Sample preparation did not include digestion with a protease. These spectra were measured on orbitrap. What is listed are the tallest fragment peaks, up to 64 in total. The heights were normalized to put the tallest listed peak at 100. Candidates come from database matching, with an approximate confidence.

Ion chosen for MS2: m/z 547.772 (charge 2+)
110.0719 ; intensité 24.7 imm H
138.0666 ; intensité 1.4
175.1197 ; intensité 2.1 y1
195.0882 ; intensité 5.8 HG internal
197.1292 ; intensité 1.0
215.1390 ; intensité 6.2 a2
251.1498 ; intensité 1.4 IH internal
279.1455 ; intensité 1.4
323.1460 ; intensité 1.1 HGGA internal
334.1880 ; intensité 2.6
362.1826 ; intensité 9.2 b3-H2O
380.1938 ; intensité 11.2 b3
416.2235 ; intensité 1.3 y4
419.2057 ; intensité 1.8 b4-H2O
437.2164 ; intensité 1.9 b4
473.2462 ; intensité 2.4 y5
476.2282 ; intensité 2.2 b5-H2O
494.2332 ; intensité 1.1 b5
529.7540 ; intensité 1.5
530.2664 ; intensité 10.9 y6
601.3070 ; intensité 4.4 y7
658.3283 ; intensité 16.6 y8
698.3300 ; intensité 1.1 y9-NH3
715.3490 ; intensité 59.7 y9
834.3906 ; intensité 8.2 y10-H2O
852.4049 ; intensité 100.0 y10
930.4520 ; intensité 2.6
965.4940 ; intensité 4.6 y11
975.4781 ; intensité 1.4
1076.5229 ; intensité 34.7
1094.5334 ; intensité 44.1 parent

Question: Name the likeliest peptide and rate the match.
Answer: EIHGGAGGPSGR [0.99]

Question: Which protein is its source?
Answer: Ubiquitin-conjugating enzyme E2 S (UBE2S, Q16763), residues 153 to 164.